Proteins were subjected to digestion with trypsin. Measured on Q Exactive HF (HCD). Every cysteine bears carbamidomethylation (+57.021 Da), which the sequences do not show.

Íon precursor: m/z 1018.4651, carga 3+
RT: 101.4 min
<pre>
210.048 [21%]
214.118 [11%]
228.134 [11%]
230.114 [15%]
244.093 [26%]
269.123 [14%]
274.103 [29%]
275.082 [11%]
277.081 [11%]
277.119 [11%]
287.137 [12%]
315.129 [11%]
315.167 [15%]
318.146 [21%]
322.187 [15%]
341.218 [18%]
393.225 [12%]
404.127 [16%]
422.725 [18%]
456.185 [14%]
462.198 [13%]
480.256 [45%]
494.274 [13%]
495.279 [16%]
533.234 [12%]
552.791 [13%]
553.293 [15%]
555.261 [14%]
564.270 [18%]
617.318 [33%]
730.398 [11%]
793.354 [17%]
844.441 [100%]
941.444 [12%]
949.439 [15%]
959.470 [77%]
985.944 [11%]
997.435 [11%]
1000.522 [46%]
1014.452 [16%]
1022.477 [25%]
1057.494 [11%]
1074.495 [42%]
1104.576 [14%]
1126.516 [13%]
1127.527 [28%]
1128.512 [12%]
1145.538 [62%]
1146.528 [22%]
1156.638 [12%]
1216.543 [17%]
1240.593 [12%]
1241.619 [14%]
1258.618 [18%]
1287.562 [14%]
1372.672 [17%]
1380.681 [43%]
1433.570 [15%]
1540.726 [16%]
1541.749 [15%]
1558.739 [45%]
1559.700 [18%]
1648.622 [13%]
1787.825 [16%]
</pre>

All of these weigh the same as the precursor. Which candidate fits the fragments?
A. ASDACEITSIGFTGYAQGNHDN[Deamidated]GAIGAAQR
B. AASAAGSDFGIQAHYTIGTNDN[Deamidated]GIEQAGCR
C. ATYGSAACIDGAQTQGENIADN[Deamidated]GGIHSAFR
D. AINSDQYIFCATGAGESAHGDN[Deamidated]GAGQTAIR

Choose C, ATYGSAACIDGAQTQGENIADN[Deamidated]GGIHSAFR. Looking at matched b and y ions, we get 1 for A, 1 for B, 17 for C and 1 for D.

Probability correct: 99%
Peaks accounted for:
m/z 228.134: internal-NI
m/z 230.114: internal-QT
m/z 244.093: internal-EN
m/z 269.123: internal-TQG-H2O
m/z 287.137: internal-TQG
m/z 315.129: internal-QGE
m/z 318.146: b(3)-H2O
m/z 322.187: y(2)
m/z 393.225: y(3)
m/z 422.725: y(8)++
m/z 462.198: b(5)-H2O
m/z 480.256: y(4)
m/z 533.234: b(6)-H2O
m/z 564.270: y(11)-H2O++
m/z 617.318: y(5)
m/z 730.398: y(6)
m/z 844.441: y(8)
m/z 949.439: y(18)-H2O++
m/z 959.470: y(9)
m/z 1022.477: y(20)++
m/z 1074.495: y(10)
m/z 1127.527: y(11)-H2O
m/z 1128.512: y(11)-NH3
m/z 1145.538: y(11)
m/z 1216.543: y(23)++
m/z 1240.593: y(12)-H2O
m/z 1258.618: y(12)
m/z 1287.562: b(26)++
m/z 1372.672: y(13)
m/z 1540.726: y(15)-H2O
m/z 1558.739: y(15)
m/z 1787.825: y(17)